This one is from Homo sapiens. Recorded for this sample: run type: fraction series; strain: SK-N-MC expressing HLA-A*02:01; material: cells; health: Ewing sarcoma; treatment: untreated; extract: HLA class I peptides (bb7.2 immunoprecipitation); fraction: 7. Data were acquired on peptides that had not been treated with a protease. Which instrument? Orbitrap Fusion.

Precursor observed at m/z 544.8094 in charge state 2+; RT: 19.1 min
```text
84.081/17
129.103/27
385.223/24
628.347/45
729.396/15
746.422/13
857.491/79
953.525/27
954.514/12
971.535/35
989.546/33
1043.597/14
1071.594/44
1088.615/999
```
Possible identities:
  RIDKDTKNV, probability 0.99
Modifications: none
Monoisotopic mass: 1087.5986 Da
Protein's organism: Homo sapiens
Peak identities: immonium K-NH3 (84.081) | b3 (385.223) | b5 (628.347) | b6 (729.396) | b7 (857.491) | b8-H2O (953.525) | b8-NH3 (954.514) | b8 (971.535) | prec (1088.615)